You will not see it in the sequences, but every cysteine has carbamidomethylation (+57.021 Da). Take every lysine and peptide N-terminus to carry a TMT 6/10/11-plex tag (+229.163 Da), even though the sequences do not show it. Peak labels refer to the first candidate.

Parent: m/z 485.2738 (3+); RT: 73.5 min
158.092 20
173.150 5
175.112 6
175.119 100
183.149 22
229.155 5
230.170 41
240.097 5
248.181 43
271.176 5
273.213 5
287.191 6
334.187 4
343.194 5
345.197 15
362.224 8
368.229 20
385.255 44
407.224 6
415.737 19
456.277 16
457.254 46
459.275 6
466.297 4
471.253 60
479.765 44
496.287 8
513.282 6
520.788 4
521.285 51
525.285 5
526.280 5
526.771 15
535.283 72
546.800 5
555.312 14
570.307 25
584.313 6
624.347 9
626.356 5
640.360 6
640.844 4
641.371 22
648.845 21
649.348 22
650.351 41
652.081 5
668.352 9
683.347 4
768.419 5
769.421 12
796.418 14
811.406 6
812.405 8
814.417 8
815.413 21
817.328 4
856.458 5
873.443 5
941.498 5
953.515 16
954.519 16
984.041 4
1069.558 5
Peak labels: y1+ +R at 175.12 | y3+ +PL at 385.26 | y5+ +QQ at 641.37 | y7+ +SQ at 856.46 | y8+ +P at 953.52 | y9++ +R at 555.31 | b1+ +D at 345.20 | b4++ +RPS at 343.19 | b5++ +Q at 407.22 | b6+ +Q at 941.50 | b6++ at 471.25 | b7+ +Q at 1069.56 | b7++ at 535.28 | y1-NH3+ at 158.09 | y2-NH3+ at 271.18 | y3-NH3+ at 368.23 | y4-NH3+ at 496.29 | y5-NH3+ at 624.35 | y9-NH3++ at 546.80 | b4-NH3+ at 668.35 | b4-H2O++ at 334.19 | b5-NH3+ at 796.42 | b7-H2O++ at 526.28 | b7-NH3++ at 526.77 | tag ion at 230.17 | y8+ M+1 at 954.52
First choice: DRPSQQQPLR
Match confidence: 99%
Alternatives: -
Elemental formula: C58[13C]4H105N20[15N]O19
Theoretical neutral mass: 1452.8000 Da
Bonds covered: 8 of 9
Protein's organism: Homo sapiens
Measured neutral mass: 1452.800 Da
Residues the ladder does not order: P8-L9

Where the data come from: Biological source: Homo sapiens. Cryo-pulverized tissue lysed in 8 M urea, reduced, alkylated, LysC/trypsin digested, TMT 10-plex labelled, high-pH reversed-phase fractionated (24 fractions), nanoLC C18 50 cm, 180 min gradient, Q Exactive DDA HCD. Sample details: material: lung tissue; clinical group: never-smoker lung adenocarcinoma without EGFR or ALK alteration; extract: tryptic peptides, high-pH reversed-phase fraction, global proteome; fraction: 15. Cleavage enzyme: trypsin. Instrument: Q Exactive, HCD.